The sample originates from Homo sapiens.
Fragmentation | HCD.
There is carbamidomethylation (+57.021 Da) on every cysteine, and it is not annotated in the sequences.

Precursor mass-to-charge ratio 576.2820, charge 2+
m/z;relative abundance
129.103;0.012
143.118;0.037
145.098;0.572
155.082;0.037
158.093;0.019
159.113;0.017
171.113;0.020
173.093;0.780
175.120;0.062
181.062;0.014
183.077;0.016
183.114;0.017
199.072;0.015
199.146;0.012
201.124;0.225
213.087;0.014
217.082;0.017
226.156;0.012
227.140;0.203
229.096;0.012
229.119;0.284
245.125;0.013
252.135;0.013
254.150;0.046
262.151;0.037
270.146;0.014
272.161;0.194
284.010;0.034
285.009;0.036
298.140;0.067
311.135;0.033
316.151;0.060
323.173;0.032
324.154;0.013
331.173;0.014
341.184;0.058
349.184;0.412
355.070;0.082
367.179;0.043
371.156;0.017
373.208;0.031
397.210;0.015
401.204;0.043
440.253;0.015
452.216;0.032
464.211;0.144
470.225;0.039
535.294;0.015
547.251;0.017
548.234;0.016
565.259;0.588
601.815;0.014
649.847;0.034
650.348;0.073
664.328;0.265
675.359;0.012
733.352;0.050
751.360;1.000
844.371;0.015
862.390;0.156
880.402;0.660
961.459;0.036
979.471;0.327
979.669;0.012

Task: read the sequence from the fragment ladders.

Precursor record: m/z 576.2820 | charge 2+ | neutral mass 1150.549 Da.

y-ion series, C-terminus onward, starting at 19.018 (water plus a proton):
y1 175.120: +156.102 = R
y2 262.151: +87.031 = S
y3 349.184: +87.033 = S
y4 464.211: +115.027 = D
y5 565.259: +101.048 = T
y6 664.328: +99.069 = V
y7 751.360: +87.032 = S
y8 880.402: +129.042 = E
y9 979.471: +99.069 = V
From the final y ion to the whole peptide (MH+): 172.09 = maybe A + T; order not shown

We read the b series from the N-terminus, starting from a proton (1.007):
b2 173.093: +172.086 = maybe A + T; order not shown
b3 272.161: +99.068 = V
b4 401.204: +129.043 = E

Result: <gap 172.086>VESVTDSSR, incomplete where a mass is shown.

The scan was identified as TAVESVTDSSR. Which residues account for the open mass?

172.086 = TA (calculated 172.085)
Calculated mass 1150.547 Da; observed 1150.549 Da.

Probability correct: 0.99
Peak identities: 175.120 -> y1, 262.151 -> y2, 349.184 -> y3, 464.211 -> y4, 565.259 -> y5, 664.328 -> y6, 751.360 -> y7, 880.402 -> y8, 979.471 -> y9, 173.093 -> b2, 272.161 -> b3, 401.204 -> b4, 158.093 -> y1-NH3, 245.125 -> y2-NH3, 331.173 -> y3-H2O, 547.251 -> y5-H2O, 548.234 -> y5-NH3, 324.154 -> y6-NH3 2+, 733.352 -> y7-H2O, 367.179 -> y7-H2O 2+, 862.390 -> y8-H2O, 961.459 -> y9-H2O, 155.082 -> b2-H2O, 254.150 -> b3-H2O, 470.225 -> b5-H2O, 145.098 -> a2, 373.208 -> a4, 143.118 -> internal AV-CO, 171.113 -> internal AV, 183.114 -> internal VT-H2O, 199.072 -> internal ES-H2O, 201.124 -> internal VT, 217.082 -> internal ES, 229.119 -> internal VE, 298.140 -> internal VES-H2O, 316.151 -> internal VES